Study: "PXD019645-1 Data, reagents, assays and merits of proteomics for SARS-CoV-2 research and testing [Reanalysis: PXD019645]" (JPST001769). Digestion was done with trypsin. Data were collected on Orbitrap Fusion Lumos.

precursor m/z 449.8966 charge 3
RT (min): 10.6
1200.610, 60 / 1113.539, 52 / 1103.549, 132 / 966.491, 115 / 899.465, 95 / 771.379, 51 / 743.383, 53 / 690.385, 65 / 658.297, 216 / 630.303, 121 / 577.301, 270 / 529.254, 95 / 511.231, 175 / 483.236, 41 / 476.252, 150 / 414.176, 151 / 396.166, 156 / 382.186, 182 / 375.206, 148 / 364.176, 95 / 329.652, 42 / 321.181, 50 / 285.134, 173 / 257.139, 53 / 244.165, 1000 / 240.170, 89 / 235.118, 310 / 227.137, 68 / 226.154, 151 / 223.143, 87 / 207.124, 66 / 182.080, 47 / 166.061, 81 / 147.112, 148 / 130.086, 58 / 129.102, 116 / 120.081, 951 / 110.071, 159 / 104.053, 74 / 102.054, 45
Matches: {"FPHFEITTMPK": "high, 99%"}
Modifications: none
Formula: C64H94N14O16S
Theoretical neutral mass: 1346.6693 Da
Precursor error: -1.0 ppm
Intensity explained: 91%
Measured neutral mass: 1346.668 Da
Labelled peaks: 147.112 y1; 244.165 y2; 375.206 y3; 476.252 y4; 577.301 y5; 690.385 y6; 966.491 y8; 1103.549 y9; 1200.610 y10; 382.186 b3; 529.254 b4; 658.297 b5; 329.652 b5++; 771.379 b6; 129.102 y1-H2O; 130.086 y1-NH3; 226.154 y2-H2O; 227.137 y2-NH3; 364.176 b3-H2O; 630.303 a5; 743.383 a6; 207.124 internal PH-CO; 235.118 internal PH; 257.139 internal HF-CO; 285.134 internal HF; 396.166 internal HFE-H2O; 414.176 internal HFE; 511.231 internal PHFE; 102.054 imm E; 104.053 imm M; 110.071 imm H; 120.081 imm F